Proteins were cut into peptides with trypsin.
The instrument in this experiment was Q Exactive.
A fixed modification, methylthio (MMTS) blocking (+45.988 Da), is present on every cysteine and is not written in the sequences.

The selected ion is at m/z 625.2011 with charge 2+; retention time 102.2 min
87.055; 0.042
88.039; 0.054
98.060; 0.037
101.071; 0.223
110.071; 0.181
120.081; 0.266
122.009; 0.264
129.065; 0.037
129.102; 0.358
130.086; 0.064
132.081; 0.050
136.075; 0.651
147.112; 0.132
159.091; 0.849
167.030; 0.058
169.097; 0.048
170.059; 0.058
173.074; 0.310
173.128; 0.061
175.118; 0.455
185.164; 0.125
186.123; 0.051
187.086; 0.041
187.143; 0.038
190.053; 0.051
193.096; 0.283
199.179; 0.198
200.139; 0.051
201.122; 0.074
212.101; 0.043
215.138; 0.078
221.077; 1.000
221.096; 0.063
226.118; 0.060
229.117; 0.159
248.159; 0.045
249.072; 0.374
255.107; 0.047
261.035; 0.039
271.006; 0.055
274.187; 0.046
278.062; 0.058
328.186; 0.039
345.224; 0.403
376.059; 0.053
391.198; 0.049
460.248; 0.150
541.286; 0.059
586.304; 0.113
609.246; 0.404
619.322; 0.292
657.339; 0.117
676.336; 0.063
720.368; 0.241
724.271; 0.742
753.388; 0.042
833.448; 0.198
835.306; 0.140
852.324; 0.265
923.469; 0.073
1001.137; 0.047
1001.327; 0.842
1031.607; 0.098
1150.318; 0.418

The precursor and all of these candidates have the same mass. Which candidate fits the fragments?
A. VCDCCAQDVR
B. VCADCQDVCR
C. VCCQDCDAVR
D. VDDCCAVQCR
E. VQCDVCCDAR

Candidate C, VCCQDCDAVR.

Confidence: very high
Interpreted peaks:
m/z 88.039: Imm-D
m/z 101.071: Imm-Q
m/z 175.118: y1
m/z 221.077: a2
m/z 249.072: b2
m/z 274.187: y2
m/z 278.062: internal CQ
m/z 345.224: y3
m/z 460.248: y4
m/z 609.246: y5
m/z 724.271: y6
m/z 835.306: y7-NH3
m/z 852.324: y7
m/z 1001.327: y8
m/z 1150.318: y9